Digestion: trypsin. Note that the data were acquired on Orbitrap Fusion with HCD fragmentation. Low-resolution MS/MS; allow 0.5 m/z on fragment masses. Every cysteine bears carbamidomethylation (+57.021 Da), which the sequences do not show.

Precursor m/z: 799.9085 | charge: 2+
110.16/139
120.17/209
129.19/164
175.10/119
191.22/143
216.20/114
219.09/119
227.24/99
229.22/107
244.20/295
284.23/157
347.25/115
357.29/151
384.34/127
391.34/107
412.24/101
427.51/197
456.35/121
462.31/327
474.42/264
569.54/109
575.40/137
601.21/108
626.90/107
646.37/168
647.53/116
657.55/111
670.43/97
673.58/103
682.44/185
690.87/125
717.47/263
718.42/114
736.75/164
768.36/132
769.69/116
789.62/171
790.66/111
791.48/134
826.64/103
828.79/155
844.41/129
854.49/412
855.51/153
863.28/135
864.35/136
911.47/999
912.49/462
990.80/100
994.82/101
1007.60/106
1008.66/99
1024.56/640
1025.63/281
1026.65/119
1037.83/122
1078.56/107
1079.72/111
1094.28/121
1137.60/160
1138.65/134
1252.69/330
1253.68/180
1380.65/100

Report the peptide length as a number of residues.
14 residues in total.

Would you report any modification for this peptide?
Modifications to report: none.

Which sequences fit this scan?
* AFQDLLGHAGDLWR [99%]

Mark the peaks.
175.10: y1, 474.42: y3, 646.37: y5, 717.47: y6, 854.49: y7, 911.47: y8, 1024.56: y9, 1137.60: y10, 569.54: y10++, 1252.69: y11, 626.90: y11++, 1380.65: y12, 690.87: y12++, 219.09: b2, 347.25: b3, 462.31: b4, 575.40: b5, 670.43: b6-H2O, 191.22: a2, 456.35: y3-H2O or y8++, 110.16: H immonium, 120.17: F immonium, 718.42: y6 iso1, 855.51: y7 iso1, 912.49: y8 iso1, 1025.63: y9 iso1, 1138.65: y10 iso1, 1253.68: y11 iso1

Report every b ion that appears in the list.
b2, b3, b4 and b5.

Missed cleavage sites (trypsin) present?
Zero missed sites.